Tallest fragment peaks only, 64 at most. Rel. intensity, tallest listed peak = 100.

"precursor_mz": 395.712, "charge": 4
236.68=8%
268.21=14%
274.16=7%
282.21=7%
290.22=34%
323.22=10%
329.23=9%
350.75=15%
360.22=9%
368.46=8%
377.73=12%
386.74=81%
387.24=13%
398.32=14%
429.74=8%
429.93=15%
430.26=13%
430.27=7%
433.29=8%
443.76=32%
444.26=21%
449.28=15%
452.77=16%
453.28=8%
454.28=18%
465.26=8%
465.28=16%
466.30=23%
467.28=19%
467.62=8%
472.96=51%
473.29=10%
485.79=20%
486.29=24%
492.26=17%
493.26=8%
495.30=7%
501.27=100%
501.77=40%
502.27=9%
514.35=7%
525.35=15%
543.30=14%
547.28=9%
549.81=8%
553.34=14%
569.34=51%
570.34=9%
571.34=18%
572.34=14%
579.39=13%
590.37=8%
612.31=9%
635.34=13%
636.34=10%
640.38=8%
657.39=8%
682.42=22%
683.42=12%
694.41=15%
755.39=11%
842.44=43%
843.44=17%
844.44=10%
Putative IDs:
1. ARRSVSDNDIRKY	secure
PTMs: none
Chemical formula: C65H110N24O22
Theoretical neutral mass: 1578.8227 Da
Explained intensity: 31%
Cleavages seen: 5 of 12
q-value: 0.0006
Protein match: Transitional endoplasmic reticulum ATPase (VCP, P55072)
Measured neutral mass: 1578.819 Da
Order not shown by the fragments: A1-S6, R11-Y13
Fragment ions:
236.68=8% (?)
268.21=14% (?)
274.16=7% (?)
282.21=7% (?)
290.22=34% (y4++)
323.22=10% (?)
329.23=9% (b6++)
350.75=15% (?)
360.22=9% (?)
368.46=8% (?)
377.73=12% (?)
386.74=81% (b7++)
387.24=13% (?)
398.32=14% (?)
429.74=8% (?)
429.93=15% (?)
430.26=13% (?)
430.27=7% (?)
433.29=8% (?)
443.76=32% (b8++)
444.26=21% (?)
449.28=15% (y3-NH3)
452.77=16% (?)
453.28=8% (?)
454.28=18% (?)
465.26=8% (?)
465.28=16% (?)
466.30=23% (y3)
467.28=19% (?)
467.62=8% (?)
472.96=51% (?)
473.29=10% (?)
485.79=20% (?)
486.29=24% (?)
492.26=17% (?)
493.26=8% (?)
495.30=7% (?)
501.27=100% (b9++)
501.77=40% (?)
502.27=9% (?)
514.35=7% (?)
525.35=15% (?)
543.30=14% (?)
547.28=9% (?)
549.81=8% (?)
553.34=14% (b5-NH3)
569.34=51% (?)
570.34=9% (?)
571.34=18% (?)
572.34=14% (?)
579.39=13% (y4)
590.37=8% (?)
612.31=9% (?)
635.34=13% (?)
636.34=10% (?)
640.38=8% (b6-NH3)
657.39=8% (b6)
682.42=22% (?)
683.42=12% (?)
694.41=15% (y5)
755.39=11% (?)
842.44=43% (?)
843.44=17% (?)
844.44=10% (?)

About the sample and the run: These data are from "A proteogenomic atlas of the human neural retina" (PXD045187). The sample comes from Homo sapiens. Sample conditions: material: neural retina; clinical group: healthy (no visual impairment). Protein digestion was performed with chymotrypsin. The experiment used timsTOF Pro 2 as its mass spectrometer. Fragments were measured at unit resolution, so match them within 0.5 m/z.